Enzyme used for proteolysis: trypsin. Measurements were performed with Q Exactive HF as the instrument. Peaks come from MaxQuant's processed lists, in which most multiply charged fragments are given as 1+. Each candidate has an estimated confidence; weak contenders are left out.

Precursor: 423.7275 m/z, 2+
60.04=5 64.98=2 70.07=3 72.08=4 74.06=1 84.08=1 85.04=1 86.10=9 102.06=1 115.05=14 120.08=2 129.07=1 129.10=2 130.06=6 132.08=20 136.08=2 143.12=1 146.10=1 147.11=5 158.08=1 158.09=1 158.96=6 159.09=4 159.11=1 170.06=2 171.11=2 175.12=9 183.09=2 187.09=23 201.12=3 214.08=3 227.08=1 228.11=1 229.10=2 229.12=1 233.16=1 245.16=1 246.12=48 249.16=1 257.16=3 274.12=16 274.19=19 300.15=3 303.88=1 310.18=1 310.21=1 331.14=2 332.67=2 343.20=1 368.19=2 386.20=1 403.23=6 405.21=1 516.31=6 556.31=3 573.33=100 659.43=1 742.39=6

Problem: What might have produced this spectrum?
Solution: SWGIEVR (99%)

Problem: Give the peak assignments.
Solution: a1 (60.04), imm V (72.08), imm L/I (86.10), imm E (102.06), GI-CO internal (143.12), y1-NH3 (158.09), imm W (159.09), GI internal (171.11), y1 (175.12), EV-CO internal (201.12), EV internal (229.12), a2 (246.12), y2-NH3 (257.16), b2 (274.12), y2 (274.19), GIE internal (300.15), b3 (331.14), y3-NH3 (386.20), y3 (403.23), y4 (516.31), y5-NH3 (556.31), y5 (573.33), y6-NH3 (742.39)

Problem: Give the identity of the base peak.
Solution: The ion y5 gives the peak at m/z 573.33; it corresponds to the last 5 residues (GIEVR), charge 1+.

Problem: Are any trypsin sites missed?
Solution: Zero.

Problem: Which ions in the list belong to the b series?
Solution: b2 and b3.

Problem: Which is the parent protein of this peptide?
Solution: Stomatin-like protein (NVIE_014050, A0A060HG84), residues 191 to 197.